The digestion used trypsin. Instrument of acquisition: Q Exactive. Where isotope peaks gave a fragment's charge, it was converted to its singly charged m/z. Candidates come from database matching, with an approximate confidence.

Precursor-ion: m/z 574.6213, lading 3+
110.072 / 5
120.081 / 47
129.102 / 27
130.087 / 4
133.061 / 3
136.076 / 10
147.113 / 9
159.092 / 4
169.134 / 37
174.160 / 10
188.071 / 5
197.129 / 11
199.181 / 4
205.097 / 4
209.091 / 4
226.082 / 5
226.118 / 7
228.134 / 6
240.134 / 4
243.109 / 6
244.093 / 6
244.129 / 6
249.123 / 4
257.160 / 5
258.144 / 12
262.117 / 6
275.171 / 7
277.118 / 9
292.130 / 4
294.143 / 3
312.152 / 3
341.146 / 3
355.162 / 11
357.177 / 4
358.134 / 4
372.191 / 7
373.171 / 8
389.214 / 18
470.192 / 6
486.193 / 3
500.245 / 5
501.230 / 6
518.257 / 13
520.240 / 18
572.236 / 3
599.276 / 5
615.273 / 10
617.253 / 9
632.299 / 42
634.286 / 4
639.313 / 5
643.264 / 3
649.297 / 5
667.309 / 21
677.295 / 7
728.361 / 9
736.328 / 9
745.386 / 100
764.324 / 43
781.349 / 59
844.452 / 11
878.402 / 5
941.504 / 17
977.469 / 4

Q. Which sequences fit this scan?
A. DKEFFNPVLNENQK
Match confidence: very strong, 99%
Could also be: nothing close

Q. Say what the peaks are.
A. 147.113 y1 +K | 275.171 y2 +Q | 389.214 y3 +N | 518.257 y4 +E | 632.299 y5 +N | 745.386 y6 +L | 844.452 y7 +V | 941.504 y8 +P | 244.129 b2 +DK | 373.171 b3 +E | 520.240 b4 +F | 667.309 b5 +F | 781.349 b6 +N | 878.402 b7 +P | 977.469 b8 +V | 129.102 y1-H2O | 130.087 y1-NH3 | 257.160 y2-H2O | 258.144 y2-NH3 | 372.191 y3-NH3 | 500.245 y4-H2O | 501.230 y4-NH3 | 615.273 y5-NH3 | 728.361 y6-NH3 | 226.118 b2-H2O | 355.162 b3-H2O | 649.297 b5-H2O | 764.324 b6-NH3 | 639.313 a5 | 169.134 internal PV-CO | 197.129 internal PV | 226.082 internal NE-H2O | 228.134 internal LN | 243.109 internal NQ | 244.093 internal NE | 249.123 internal EF-CO | 262.117 internal FN | 277.118 internal EF | 357.177 internal LNE | 358.134 internal NEN | 486.193 internal NENQ | 120.081 imm F

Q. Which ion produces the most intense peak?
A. For m/z 745.386, the assignment is y6: the last 6 residues (LNENQK), charge 1+.

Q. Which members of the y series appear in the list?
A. y1, y2, y3, y4, y5, y6, y7 and y8.